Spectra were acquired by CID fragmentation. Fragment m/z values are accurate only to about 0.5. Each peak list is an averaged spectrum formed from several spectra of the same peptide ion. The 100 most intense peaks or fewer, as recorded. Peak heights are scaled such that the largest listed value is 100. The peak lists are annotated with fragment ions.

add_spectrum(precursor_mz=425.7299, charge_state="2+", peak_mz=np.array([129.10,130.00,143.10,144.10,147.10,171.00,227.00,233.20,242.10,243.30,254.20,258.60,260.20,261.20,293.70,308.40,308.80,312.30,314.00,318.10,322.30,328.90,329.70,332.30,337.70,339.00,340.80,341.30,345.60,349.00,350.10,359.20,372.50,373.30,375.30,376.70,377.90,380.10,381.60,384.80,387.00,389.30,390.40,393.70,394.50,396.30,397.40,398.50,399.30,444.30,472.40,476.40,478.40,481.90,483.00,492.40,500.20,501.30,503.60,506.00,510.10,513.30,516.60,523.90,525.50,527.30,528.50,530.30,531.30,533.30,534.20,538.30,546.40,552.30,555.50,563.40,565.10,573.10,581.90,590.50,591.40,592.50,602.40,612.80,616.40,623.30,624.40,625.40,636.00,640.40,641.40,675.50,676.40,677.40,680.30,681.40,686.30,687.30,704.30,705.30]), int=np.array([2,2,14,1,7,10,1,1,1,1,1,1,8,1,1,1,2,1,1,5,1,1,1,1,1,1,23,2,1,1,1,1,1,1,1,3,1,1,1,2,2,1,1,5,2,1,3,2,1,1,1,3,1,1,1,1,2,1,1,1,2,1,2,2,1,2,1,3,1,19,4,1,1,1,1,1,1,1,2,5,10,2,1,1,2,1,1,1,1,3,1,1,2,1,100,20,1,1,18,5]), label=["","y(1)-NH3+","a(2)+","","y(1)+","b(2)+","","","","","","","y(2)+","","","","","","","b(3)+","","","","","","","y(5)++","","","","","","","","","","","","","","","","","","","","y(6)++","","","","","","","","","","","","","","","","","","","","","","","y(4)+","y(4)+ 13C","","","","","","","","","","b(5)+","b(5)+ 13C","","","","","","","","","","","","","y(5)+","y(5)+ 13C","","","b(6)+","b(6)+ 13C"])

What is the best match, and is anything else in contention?
1. GIM[+15.9949]C[+57.0215]ILK (0.99)

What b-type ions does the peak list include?
b2, b3, b5 and b6.